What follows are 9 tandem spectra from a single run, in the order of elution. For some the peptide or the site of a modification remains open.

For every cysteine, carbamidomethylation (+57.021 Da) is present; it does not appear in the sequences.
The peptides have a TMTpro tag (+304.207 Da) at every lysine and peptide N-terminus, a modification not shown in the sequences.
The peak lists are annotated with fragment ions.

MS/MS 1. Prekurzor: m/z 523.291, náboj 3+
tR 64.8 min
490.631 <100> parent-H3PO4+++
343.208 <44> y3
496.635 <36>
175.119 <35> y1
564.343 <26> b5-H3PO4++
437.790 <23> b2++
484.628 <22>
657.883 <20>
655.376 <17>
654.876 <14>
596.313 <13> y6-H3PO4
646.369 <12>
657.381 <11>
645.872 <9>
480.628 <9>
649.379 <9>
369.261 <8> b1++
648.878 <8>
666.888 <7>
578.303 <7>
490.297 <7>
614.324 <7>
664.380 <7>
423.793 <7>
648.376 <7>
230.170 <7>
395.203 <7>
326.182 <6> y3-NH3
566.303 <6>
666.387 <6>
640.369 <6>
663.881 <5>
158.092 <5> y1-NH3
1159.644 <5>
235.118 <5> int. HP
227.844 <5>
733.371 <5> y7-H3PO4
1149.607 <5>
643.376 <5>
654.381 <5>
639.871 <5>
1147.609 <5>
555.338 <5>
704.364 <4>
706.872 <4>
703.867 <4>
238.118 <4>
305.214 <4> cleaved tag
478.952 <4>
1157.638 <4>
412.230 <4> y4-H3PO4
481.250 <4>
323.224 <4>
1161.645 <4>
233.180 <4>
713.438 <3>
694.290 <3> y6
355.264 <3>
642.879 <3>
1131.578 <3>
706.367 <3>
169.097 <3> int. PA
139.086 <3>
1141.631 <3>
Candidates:
1) KHPSS[Phospho]PAR | 95%
Chemical formula: C53[13C]14H113N16[15N]4O20P
Protein: Targeting protein for Xklp2 (TPX2, Q9ULW0)
Position in protein: 289-296

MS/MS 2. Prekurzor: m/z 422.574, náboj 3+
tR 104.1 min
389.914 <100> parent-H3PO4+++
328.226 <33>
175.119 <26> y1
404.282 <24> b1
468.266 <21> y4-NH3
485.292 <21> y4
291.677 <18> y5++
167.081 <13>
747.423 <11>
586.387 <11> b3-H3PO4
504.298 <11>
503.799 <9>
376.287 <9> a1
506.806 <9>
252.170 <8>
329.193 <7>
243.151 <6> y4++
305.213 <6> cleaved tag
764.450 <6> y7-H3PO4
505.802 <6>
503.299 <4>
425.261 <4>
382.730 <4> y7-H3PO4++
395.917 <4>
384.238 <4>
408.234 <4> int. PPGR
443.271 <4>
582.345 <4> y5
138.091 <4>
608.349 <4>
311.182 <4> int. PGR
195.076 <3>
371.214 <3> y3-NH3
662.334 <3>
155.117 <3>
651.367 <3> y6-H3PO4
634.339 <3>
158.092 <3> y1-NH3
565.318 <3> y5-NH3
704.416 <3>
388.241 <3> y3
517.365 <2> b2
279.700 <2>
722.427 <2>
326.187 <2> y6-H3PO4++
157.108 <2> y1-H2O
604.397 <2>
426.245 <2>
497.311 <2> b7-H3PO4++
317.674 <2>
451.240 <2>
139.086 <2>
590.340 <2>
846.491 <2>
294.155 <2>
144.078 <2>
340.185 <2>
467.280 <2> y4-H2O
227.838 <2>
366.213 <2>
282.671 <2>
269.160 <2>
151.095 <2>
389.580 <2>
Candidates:
1) VLS[Phospho]PPGRR | 99%
Chemical formula: C46[13C]7H94N15[15N]2O16P
Protein: Thioredoxin reductase 3 (TXNRD3, Q86VQ6)
Position in protein: 30-37

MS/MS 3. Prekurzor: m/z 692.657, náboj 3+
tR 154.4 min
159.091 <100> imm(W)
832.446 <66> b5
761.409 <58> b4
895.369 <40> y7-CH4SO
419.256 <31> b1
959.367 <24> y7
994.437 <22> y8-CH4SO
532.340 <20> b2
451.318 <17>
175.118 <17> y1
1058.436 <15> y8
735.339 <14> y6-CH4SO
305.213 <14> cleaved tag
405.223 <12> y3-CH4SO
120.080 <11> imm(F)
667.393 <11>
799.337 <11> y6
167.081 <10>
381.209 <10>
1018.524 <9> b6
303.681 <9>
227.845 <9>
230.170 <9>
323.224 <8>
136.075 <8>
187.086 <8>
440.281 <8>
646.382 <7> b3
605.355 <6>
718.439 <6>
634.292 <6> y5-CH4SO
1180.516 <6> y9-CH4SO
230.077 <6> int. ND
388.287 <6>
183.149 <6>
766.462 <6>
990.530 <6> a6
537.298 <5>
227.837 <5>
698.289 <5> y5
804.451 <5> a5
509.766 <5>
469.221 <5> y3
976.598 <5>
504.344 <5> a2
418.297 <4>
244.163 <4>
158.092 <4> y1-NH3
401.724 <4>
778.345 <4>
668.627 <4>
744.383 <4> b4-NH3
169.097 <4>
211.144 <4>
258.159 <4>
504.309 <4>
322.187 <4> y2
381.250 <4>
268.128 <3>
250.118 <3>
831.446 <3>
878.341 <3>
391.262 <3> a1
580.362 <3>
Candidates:
1) NINDAWVCTNDM[Oxidation]FR | 99%
Chemical formula: C82[13C]7H135N23[15N]2O28S2
Protein: Nuclear transport factor 2 (NUTF2, P61970)
Position in protein: 107-120

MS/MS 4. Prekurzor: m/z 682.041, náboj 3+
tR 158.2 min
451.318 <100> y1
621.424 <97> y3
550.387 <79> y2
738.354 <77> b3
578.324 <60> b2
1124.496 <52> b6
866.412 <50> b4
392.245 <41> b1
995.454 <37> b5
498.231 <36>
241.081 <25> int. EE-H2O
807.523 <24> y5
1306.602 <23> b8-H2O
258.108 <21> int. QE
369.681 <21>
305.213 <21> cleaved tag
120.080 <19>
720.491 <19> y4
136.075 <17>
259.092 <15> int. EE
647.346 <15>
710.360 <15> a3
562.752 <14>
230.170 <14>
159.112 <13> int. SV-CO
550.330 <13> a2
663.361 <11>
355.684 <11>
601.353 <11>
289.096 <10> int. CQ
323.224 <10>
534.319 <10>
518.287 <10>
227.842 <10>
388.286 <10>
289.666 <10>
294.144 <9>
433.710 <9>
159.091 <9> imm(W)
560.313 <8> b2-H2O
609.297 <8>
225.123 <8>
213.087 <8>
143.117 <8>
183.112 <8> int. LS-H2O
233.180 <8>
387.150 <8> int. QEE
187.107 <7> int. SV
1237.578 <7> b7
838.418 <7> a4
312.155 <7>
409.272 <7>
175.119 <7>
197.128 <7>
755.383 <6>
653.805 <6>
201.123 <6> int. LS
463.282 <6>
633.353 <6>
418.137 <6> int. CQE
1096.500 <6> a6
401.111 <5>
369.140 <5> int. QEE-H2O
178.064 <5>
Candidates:
1) SWCQEELSVAVK | 99%
Chemical formula: C78[13C]14H148N18[15N]4O27S
Protein: Stalled ribosome sensor GCN1 (GCN1, Q92616)
Position in protein: 937-948

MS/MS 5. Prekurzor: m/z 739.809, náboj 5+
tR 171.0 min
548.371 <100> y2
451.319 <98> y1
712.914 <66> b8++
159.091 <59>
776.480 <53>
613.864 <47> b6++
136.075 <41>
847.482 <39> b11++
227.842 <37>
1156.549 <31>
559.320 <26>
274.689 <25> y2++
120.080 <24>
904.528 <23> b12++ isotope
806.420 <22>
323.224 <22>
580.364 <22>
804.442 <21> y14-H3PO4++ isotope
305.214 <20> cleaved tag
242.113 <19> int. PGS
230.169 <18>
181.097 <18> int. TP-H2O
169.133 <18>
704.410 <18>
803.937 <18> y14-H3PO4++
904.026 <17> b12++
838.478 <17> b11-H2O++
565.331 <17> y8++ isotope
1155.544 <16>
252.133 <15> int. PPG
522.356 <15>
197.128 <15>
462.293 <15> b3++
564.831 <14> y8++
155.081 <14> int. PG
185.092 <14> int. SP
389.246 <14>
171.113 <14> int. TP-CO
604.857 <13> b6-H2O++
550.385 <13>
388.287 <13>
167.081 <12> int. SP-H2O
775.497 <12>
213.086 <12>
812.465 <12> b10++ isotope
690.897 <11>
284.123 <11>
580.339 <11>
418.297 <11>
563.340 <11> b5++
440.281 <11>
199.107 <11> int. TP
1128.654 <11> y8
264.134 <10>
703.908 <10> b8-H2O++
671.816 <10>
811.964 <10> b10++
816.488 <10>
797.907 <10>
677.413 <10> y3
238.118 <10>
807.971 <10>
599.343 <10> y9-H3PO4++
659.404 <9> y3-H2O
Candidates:
1) KADTTTPTPTAILAPGSPAS[Phospho]PPGSLEPK | 70%
2) KADTTTPTPTAILAPGS[Phospho]PASPPGSLEPK | 15%
Positional isomers that this scan does not fully resolve.
Protein: Bromodomain-containing protein 2 (BRD2, P25440)
Position in protein: 282-309

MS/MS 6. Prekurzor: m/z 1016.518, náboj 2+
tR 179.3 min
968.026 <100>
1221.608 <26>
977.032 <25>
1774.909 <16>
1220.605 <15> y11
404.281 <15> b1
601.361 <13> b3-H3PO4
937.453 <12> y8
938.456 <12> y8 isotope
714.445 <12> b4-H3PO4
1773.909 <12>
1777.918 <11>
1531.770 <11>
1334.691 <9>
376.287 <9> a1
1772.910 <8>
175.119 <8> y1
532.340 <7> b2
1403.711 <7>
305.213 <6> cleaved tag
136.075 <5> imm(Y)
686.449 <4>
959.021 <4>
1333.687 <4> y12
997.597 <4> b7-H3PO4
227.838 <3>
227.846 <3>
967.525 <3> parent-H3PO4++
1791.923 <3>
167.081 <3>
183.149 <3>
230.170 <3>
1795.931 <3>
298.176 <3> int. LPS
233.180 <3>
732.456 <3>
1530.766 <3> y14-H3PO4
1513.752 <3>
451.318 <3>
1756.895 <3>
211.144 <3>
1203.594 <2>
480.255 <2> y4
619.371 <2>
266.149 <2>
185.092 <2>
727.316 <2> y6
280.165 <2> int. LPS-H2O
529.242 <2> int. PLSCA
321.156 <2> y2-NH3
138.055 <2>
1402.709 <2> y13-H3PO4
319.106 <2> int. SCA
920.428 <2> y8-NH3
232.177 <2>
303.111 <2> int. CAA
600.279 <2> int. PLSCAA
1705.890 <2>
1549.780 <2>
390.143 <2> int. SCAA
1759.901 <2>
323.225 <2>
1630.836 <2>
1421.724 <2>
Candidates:
1) VQS[Phospho]LPSVPLSCAAYR | 99%
Chemical formula: C80[13C]7H144N21[15N]2O28PS
Protein: Patatin-like phospholipase domain-containing protein 2 (PNPLA2, Q96AD5)
Position in protein: 402-416

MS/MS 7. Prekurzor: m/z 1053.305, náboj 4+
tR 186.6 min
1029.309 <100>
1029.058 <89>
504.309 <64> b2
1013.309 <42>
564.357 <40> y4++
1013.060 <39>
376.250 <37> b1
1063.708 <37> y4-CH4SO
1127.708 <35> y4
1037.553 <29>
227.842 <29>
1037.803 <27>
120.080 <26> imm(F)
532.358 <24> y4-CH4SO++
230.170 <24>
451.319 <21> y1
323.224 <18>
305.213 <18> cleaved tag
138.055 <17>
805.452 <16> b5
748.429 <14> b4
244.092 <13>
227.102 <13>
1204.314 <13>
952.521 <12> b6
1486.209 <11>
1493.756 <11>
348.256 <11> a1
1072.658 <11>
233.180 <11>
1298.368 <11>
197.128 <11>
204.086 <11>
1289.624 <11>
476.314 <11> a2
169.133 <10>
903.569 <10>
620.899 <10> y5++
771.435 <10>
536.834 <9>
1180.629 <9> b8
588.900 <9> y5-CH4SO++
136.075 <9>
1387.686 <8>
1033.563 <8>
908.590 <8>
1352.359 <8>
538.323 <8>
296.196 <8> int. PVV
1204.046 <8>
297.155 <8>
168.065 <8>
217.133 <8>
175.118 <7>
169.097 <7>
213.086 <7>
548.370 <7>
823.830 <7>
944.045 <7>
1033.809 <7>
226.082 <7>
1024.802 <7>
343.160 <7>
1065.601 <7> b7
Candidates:
1) AQPFGFIDS[Phospho]DTDAEEERIPATPVVIPM[Oxidation]KK | 40%
2) AQPFGFIDSDTDAEEERIPAT[Phospho]PVVIPM[Oxidation]KK | 30%
3) AQPFGFIDSDT[Phospho]DAEEERIPATPVVIPM[Oxidation]KK | 15%
Positional isomers that this scan does not fully resolve.
Protein: Mediator of DNA damage checkpoint protein 1 (MDC1, Q14676)
Position in protein: 321-349

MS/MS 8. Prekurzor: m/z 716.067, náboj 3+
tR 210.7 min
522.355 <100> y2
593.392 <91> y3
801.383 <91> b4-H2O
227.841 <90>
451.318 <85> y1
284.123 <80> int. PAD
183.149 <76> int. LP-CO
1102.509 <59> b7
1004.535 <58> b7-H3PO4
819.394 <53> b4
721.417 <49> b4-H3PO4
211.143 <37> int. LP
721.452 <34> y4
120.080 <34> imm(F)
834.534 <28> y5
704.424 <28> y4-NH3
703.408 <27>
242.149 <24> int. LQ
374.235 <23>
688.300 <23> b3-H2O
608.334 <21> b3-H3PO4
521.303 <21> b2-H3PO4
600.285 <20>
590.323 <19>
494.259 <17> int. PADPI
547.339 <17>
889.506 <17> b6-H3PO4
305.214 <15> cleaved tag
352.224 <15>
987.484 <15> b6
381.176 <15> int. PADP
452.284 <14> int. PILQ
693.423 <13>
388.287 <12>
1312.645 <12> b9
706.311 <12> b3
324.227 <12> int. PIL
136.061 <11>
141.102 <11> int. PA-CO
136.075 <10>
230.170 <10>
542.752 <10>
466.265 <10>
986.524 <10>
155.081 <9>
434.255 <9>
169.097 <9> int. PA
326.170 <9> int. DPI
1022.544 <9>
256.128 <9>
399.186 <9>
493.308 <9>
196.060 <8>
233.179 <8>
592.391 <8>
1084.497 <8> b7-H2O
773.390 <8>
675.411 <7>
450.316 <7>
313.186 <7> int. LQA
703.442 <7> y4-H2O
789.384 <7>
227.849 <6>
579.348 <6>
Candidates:
1) S[Phospho]FSLPADPILQAAK | 99%
Chemical formula: C83[13C]14H159N18[15N]4O29P
Protein: Protein phosphatase 1 regulatory subunit 3G (PPP1R3G, B7ZBB8)
Position in protein: 84-97

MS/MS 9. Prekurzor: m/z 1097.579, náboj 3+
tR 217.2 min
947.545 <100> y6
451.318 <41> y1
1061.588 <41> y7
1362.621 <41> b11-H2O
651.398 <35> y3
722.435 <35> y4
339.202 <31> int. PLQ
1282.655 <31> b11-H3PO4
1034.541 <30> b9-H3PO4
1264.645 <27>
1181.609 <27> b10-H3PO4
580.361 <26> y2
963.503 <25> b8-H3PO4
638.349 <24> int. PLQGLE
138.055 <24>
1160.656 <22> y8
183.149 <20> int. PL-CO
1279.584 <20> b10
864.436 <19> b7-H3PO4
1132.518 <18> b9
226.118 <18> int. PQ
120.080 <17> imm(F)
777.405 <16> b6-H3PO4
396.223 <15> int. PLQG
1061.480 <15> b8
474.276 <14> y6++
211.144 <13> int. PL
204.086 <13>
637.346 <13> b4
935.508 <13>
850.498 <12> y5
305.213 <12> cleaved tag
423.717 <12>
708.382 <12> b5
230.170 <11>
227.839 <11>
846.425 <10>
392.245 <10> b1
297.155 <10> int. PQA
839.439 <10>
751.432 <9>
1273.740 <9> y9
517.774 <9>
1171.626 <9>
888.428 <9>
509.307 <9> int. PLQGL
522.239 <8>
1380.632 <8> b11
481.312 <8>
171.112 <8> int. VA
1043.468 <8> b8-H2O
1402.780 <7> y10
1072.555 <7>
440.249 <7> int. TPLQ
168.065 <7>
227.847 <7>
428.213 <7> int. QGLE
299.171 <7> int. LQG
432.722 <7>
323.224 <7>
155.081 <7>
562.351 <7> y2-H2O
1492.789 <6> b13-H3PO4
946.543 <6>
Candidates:
1) SSGTAS[Phospho]SVAFTPLQGLEIVNPQAAEK | 95%
2) SSGTASS[Phospho]VAFTPLQGLEIVNPQAAEK | 5%
Positional isomers that this scan does not fully resolve.
Chemical formula: C129[13C]14H235N32[15N]4O49P
Protein: U4/U6 small nuclear ribonucleoprotein Prp31 (PRPF31, Q8WWY3)
Position in protein: 445-470

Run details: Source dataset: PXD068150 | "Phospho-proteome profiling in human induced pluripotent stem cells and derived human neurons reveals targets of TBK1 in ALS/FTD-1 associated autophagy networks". The biological source of the sample is Homo sapiens. Experimental condition: method: TMTpro 18-plex, Orbitrap HCD MS2. The sample was digested using trypsin. Precursors were fragmented using HCD.